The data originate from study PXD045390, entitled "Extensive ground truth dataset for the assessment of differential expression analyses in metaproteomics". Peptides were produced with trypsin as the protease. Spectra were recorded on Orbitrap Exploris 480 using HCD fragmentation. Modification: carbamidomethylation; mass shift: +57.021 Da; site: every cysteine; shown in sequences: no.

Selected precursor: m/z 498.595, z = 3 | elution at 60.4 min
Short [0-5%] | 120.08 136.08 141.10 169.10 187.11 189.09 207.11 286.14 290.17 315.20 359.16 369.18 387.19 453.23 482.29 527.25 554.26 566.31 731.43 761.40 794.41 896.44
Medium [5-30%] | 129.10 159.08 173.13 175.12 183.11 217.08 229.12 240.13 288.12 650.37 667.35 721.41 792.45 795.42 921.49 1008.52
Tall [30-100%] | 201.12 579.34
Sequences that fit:
1. DLGTVSEAAAPAHVR | 99%
Mods: none
Molecular formula: C63H104N20O22
Share of listed intensity explained: 77%
Cleavages seen: 11 of 14
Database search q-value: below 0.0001
Protein's organism: Rhizobium johnstonii
Precursor neutral mass: 1492.763 Da
Annotated peaks:
175.12,y1
482.29,y4
579.34,y5
290.17,y5^2
650.37,y6
721.41,y7
792.45,y8
921.49,y9
1008.52,y10
229.12,b2
286.14,b3
387.19,b4
369.18,b4-H2O
201.12,a2
141.10,internal-AP-CO
159.08,internal-GT
169.10,internal-AP
187.11,internal-VS
189.09,internal-SE-CO
217.08,internal-SE
240.13,internal-AAP
288.12,internal-SEA
359.16,internal-SEAA